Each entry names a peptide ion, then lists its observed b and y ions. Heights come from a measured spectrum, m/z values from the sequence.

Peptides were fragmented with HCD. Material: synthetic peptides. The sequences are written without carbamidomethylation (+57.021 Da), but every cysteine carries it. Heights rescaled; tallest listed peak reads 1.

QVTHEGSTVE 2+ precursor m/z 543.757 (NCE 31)
148.0604[1.00] y_1;228.1343[0.06] b_2;247.1288[0.37] y_2
348.1765[0.02] y_3;420.6960[0.13] b_8++;466.2408[0.03] b_4
595.2834[0.06] b_5;652.3049[0.05] b_6;739.3369[0.09] b_7
840.3846[0.45] b_8;859.3792[0.14] y_8;939.4531[0.15] b_9

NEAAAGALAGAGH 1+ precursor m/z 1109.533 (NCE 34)
156.0768[0.53] y_1;213.0982[0.56] y_2;244.0928[0.28] b_2
284.1353[0.23] y_3;315.1299[0.45] b_3;341.1568[0.83] y_4
386.1670[0.30] b_4;412.1939[1.00] y_5;457.2041[0.12] b_5
514.2256[0.21] b_6;525.2780[0.50] y_6;585.2627[0.42] b_7
596.3151[0.18] y_7;653.3365[0.43] y_8;698.3468[0.19] b_8
724.3737[0.28] y_9;769.3839[0.07] b_9;795.4108[0.16] y_10
826.4053[0.07] b_10;866.4479[0.14] y_11;897.4424[0.04] b_11
954.4639[0.03] b_12;995.4905[0.03] y_12

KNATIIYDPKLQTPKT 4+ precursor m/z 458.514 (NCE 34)
120.0655[0.08] y_1;243.1452[0.08] b_2;248.1605[0.09] y_2
314.1823[0.08] b_3;343.1976[0.03] y_9+++;345.2133[0.23] y_3
408.2529[0.06] y_7++;415.2299[0.20] b_4;446.2609[0.11] y_4
456.7793[1.00] y_8++;514.2928[0.06] y_9++;528.3140[0.62] b_5
574.3195[0.06] y_5;595.8244[0.12] y_10++;641.3981[0.10] b_6
652.3665[0.03] y_11++;687.4036[0.19] y_6;815.4985[0.08] y_7
912.5513[0.15] y_8;1027.5782[0.02] y_9

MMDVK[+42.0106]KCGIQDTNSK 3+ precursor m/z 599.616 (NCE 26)
147.1128[0.02] y_1;263.0883[0.09] b_2;346.6641[0.02] y_6++
348.1878[0.02] y_3;378.1152[0.09] b_3;449.2354[0.04] y_4
477.1836[0.02] b_4;496.7217[0.02] b_8++;564.2624[0.06] y_5
575.7797[0.10] y_10++;647.2891[0.02] b_5;660.8325[0.31] y_11++
692.3210[0.13] y_6;710.3666[0.18] y_12++;767.8801[1.00] y_13++
833.4004[0.45] y_14++;862.4265[0.05] y_8;992.4362[0.03] b_8
1022.4572[0.07] y_9;1150.5521[0.04] y_10

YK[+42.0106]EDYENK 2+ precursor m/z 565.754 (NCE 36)
147.1128[0.26] y_1;261.1557[1.00] y_2;334.1761[0.59] b_2
390.1983[0.22] y_3;463.2187[0.16] b_3;484.2220[0.07] y_7++
553.2617[0.50] y_4;578.2457[0.23] b_4;668.2886[0.41] y_5
741.3090[0.03] b_5;797.3312[0.76] y_6;967.4367[0.37] y_7

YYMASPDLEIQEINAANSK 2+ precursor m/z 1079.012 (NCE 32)
147.1128[0.05] y_1;234.1448[0.07] y_2;327.1339[1.00] b_2
348.1878[0.18] y_3;419.2249[0.23] y_4;458.1744[0.25] b_3
490.2620[0.18] y_5;529.2115[0.08] b_4;604.3049[0.36] y_6
717.3890[0.19] y_7;771.3939[0.11] y_14++;846.4316[0.30] y_8
941.4073[0.05] b_8;974.4902[0.26] y_9;1087.5742[0.27] y_10
1216.6168[0.15] y_11;1329.7009[0.06] y_12;1541.7805[0.59] y_14
1628.8126[0.17] y_15;1699.8497[0.08] y_16

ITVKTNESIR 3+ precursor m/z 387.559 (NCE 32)
175.1190[0.32] y_1;215.1390[0.08] b_2;288.2030[0.04] y_2
375.2350[0.17] y_3;424.2352[0.51] y_7++;473.7694[0.06] y_8++
493.7795[0.02] b_9++;504.2776[0.10] y_4;524.2933[0.10] y_9++
618.3206[0.29] y_5;719.3682[1.00] y_6;847.4632[0.46] y_7
946.5316[0.01] y_8

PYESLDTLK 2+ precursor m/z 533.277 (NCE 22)
147.1128[0.09] y_1;260.1969[0.03] y_2;261.1234[0.55] b_2
361.2445[0.16] y_3;390.1660[0.22] b_3;476.2715[0.05] y_4
477.1980[0.05] b_4;484.7504[0.04] y_8++;589.3555[0.07] y_5
590.2820[0.02] b_5;676.3876[0.32] y_6;705.3090[0.13] b_6
805.4302[1.00] y_7;919.4407[0.04] b_8;968.4935[0.49] y_8

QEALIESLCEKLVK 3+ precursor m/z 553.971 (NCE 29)
147.1128[0.33] y_1;246.1812[0.13] y_2;258.1085[0.08] b_2
329.1456[0.02] b_3;359.2653[0.05] y_3;388.7204[0.08] y_6++
442.2296[0.07] b_4;445.2624[0.14] y_7++;487.3603[0.07] y_4
488.7784[0.46] y_8++;553.2997[0.76] y_9++;609.8417[1.00] y_10++
616.4028[0.11] y_5;666.3838[0.27] y_11++;701.9023[0.31] y_12++
766.4236[0.05] y_13++;776.4335[0.54] y_6;889.5176[0.15] y_7
976.5496[0.34] y_8;1105.5922[0.19] y_9

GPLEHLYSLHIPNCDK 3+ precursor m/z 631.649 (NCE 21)
147.1128[0.03] y_1;155.0815[0.04] b_2;268.1656[0.03] b_3
373.6787[0.01] y_6++;397.2082[0.05] b_4;442.2082[0.12] y_7++
534.2671[0.03] b_5;542.2662[0.03] y_9++;574.2984[0.64] b_10++
623.7979[0.08] y_10++;630.8404[1.00] b_11++;633.2661[0.64] y_5
647.3511[0.04] b_6;680.3399[0.07] y_11++;746.3502[0.13] y_6
748.8694[0.25] y_12++;813.3907[0.17] y_13++;869.9327[0.11] y_14++
873.9171[0.09] b_15++;883.4091[0.05] y_7;1010.5306[0.05] b_9
1147.5895[0.03] b_10

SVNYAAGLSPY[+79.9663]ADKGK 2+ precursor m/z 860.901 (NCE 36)
147.1128[0.09] y_1;187.1077[0.49] b_2;204.1343[0.14] y_2
301.1506[0.85] b_3;332.2292[0.31] y_3;447.2562[0.17] y_4
464.2140[0.20] b_4;473.2075[0.08] y_8++;518.2933[0.19] y_5
535.2511[0.08] b_5;663.3097[0.03] b_7;761.3229[0.08] y_6
858.3757[1.00] y_7;945.4077[0.74] y_8;1058.4918[0.15] y_9
1115.5133[0.56] y_10;1186.5504[0.42] y_11;1257.5875[0.27] y_12
1420.6509[0.03] y_13

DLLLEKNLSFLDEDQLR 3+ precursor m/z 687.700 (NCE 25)
175.1190[0.09] y_1;229.1183[0.69] b_2;288.2030[0.04] y_2
342.2024[0.51] b_3;416.2616[0.06] y_3;444.7247[0.04] y_7++
455.2864[0.14] b_4;518.2589[0.08] y_8++;531.2885[0.18] y_4
561.7749[0.05] y_9++;584.3290[0.09] b_5;587.3293[0.04] b_10++
618.3170[0.05] y_10++;660.3311[0.24] y_5;739.3859[0.33] y_12++
775.3581[0.96] y_6;803.9072[0.59] y_13++;826.4669[0.06] b_7
860.4492[1.00] y_14++;888.4421[0.38] y_7;916.9913[0.52] y_15++
939.5510[0.11] b_8;1026.5830[0.09] b_9;1035.5105[0.17] y_8
1122.5426[0.19] y_9;1173.6514[0.13] b_10;1235.6266[0.12] y_10